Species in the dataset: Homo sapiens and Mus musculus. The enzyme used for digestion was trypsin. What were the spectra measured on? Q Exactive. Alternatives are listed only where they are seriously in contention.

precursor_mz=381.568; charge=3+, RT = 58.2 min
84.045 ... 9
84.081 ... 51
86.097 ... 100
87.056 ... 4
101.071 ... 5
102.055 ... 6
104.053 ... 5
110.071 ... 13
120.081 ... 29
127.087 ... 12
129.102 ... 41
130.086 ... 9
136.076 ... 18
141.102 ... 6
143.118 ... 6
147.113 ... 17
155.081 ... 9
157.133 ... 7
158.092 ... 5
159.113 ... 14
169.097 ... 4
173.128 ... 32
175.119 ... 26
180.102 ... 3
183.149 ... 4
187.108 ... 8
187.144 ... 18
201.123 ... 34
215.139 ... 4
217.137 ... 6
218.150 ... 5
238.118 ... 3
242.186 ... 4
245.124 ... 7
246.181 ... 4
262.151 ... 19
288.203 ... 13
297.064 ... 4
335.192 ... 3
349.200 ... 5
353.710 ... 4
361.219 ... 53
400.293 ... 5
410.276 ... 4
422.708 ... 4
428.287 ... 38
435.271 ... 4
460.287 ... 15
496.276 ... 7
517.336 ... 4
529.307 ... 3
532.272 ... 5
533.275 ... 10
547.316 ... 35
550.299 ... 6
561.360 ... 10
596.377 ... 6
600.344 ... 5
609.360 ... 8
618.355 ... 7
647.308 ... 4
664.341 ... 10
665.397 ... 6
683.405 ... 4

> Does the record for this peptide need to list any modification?
Negative.

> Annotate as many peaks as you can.
175.12  y1
262.15  y2
361.22  y3
460.29  y4
547.32  y5
618.36  y6
242.19  b2
428.29  b4
596.38  b6
683.41  b7
158.09  y1-17
245.12  y2-17
529.31  y5-18
600.34  y6-18
349.20  y7-18^2+
410.28  b4-18
665.40  b7-18
400.29  a4
141.10  internal PA-28
159.11  internal SV-28
169.10  internal PA
173.13  internal LS-28
187.11  internal SV
201.12  internal LS
84.08  imm K-17
86.10  imm L/I

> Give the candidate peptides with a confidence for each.
KLSVPASVVSR
Confidence: 99%